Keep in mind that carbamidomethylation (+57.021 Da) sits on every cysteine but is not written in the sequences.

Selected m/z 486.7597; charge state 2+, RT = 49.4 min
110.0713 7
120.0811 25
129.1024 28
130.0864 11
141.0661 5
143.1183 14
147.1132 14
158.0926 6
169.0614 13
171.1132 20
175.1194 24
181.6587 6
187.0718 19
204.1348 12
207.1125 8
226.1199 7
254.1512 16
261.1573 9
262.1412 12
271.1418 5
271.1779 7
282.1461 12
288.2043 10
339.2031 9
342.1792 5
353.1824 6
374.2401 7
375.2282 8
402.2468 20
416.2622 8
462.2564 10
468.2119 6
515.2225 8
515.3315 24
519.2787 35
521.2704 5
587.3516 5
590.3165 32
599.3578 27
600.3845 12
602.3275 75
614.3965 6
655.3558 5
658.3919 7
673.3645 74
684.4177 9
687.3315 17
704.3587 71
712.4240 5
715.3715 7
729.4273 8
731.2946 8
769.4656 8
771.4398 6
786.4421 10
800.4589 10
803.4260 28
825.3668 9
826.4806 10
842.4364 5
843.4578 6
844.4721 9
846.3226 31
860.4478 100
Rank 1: EGLADAQLR (0.99)
Modifications: none; Mass error: +1.3 ppm; Matched intensity: 26%; Bonds covered: 6 of 8; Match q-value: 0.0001; Source protein: Probable 1,4-alpha-glucan branching enzyme Rv3031 (Rv3031, P9WQ27); Protein's organism: Mycobacterium tuberculosis; Observed mass: 971.505 Da; Order taken from the database: E1-G2, D5-A6
Assigned peaks: 175.1194 = y1, 288.2043 = y2, 416.2622 = y3, 602.3275 = y5, 673.3645 = y6, 786.4421 = y7, 187.0718 = b2, 158.0926 = y1-NH3, 271.1779 = y2-NH3, 655.3558 = y6-H2O, 169.0614 = b2-H2O, 282.1461 = b3-H2O, 353.1824 = b4-H2O, 468.2119 = b5-H2O
Likely co-fragmented peptide: IGVNAGSLDK/2 at m/z 487.27, with 147.1132 = y1, 171.1132 = b2, 262.1412 = y2, 462.2564 = y4, 519.2787 = y5, 590.3165 = y6, 704.3587 = y7, 803.4260 = y8, 860.4478 = y9

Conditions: The biological source of the sample is Mycobacterium tuberculosis H37Rv. Digestion enzyme: trypsin. Spectra from Orbitrap Eclipse.